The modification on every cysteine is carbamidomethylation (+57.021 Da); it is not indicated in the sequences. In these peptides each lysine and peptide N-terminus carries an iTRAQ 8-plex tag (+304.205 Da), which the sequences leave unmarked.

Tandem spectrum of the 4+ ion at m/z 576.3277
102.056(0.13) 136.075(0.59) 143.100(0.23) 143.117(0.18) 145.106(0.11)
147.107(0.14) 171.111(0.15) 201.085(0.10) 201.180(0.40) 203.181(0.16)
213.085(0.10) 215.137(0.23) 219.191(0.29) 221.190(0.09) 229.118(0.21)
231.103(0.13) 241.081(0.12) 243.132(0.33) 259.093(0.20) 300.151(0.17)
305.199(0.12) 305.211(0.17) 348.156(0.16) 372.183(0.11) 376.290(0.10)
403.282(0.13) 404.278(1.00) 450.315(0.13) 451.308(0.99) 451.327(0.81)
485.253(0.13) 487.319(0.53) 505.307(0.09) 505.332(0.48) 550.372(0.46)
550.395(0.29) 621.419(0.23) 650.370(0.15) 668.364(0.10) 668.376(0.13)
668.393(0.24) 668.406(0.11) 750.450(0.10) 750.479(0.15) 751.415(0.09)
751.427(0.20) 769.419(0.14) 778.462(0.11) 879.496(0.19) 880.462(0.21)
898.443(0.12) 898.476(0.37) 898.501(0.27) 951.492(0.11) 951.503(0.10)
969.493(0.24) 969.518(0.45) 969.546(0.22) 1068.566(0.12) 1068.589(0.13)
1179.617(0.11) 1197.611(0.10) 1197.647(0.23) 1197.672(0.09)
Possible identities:
* VTYTEAVEILEEAVK (99%)
Modifications: only the fixed ones; Monoisotopic mass: 2301.2929 Da; Share of listed intensity explained: 54%; Cleavages seen: 12 of 14; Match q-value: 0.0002; Measured neutral mass: 2301.282 Da
Peak labels:
102.056,immonium E
136.075,immonium Y
215.137,internal EI-CO
229.118,internal VE
241.081,internal EE-H2O
243.132,internal EI
259.093,internal EE
305.211,cleaved tag
376.290,a1
404.278,b1
451.327,y1
487.319,b2-H2O
505.332,b2
550.395,y2
621.419,y3
650.370,b3-H2O
668.393,b3
750.479,y4
751.427,b4-H2O
879.496,y5
880.462,b5-H2O
898.476,b5
951.503,b6-H2O
969.518,b6
1068.589,b7
1179.617,b8-H2O
1197.647,b8

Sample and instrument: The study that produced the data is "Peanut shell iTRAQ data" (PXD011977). The sample derives from Arachis hypogaea. The sample: run type: fraction series; material: shell; extract: high-pH reversed-phase peptide fraction; itraq channels: mixed treatment conditions. The protein sample was treated with trypsin for digestion. Analysis was carried out on TripleTOF 5600.